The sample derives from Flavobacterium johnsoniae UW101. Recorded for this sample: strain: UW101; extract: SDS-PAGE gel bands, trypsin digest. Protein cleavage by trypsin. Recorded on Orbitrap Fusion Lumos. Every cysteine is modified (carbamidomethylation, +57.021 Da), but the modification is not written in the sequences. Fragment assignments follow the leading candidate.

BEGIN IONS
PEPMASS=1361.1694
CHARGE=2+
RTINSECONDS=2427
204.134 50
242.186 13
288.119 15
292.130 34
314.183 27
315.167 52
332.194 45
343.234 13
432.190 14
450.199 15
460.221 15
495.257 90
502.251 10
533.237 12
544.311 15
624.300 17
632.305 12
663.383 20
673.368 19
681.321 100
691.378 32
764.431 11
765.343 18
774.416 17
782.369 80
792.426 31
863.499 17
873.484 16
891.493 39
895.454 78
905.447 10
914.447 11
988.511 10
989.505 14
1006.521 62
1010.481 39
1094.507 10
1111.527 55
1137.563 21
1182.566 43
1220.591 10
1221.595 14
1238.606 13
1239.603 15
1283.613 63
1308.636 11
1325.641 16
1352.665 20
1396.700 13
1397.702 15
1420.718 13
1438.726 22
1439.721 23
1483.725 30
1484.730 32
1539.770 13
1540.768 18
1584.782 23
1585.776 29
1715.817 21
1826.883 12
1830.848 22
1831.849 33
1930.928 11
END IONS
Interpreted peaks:
ion	m/z
y2 +GK	204.134
y3 +Q	332.194
y4 +Y	495.257
y5 +E	624.300
y6 +G	681.321
y7 +T	782.369
y8 +L	895.454
y9 +D	1010.481
y10 +T	1111.527
y11 +A	1182.566
y12 +T	1283.613
y13 +L	1396.700
y14 +S	1483.725
y15 +T	1584.782
y16 +M	1715.817
y17 +D	1830.848
b2 +KL	242.186
b3 +T	343.234
b6 +GGS	544.311
b7 +F	691.378
b8 +T	792.426
b9 +V	891.493
b10 +D	1006.521
b11 +M	1137.563
b12 +T	1238.606
b13 +S	1325.641
b14 +L	1438.726
b15 +T	1539.770
b18 +ATD	1826.883
y3-H2O	314.183
y3-NH3	315.167
y7-NH3	765.343
y10-NH3	1094.507
b7-H2O	673.368
b8-H2O	774.416
b9-H2O	873.484
b10-H2O	988.511
b12-H2O	1220.591
b14-H2O	1420.718
a7	663.383
a8	764.431
a9	863.499
prec-NH3 2+	1352.665
int ATD	288.119
int YQ	292.130
b12-H2O isotope	1221.595
b12 isotope	1239.603
y13 isotope	1397.702
b14 isotope	1439.721
y14 isotope	1484.730
b15 isotope	1540.768
y15 isotope	1585.776
y17 isotope	1831.849
Proposed peptide: KLTGGSFTVDMTSLTATDLTGEYQGK (confidence 0.99)
Mods: none
Molecular formula: C117H189N29O43S
Monoisotopic mass: 2720.3215 Da
Precursor mass error: +1.0 ppm
Explained intensity: 92%
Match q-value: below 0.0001
Protein: Lipid/polyisoprenoid-binding YceI-like domain-containing protein (Fjoh_4888, A5FA81)
Protein positions: 62-87
Taxon: Flavobacterium johnsoniae
Residues whose order the peaks leave open: K1-L2, G4-S6, G25-K26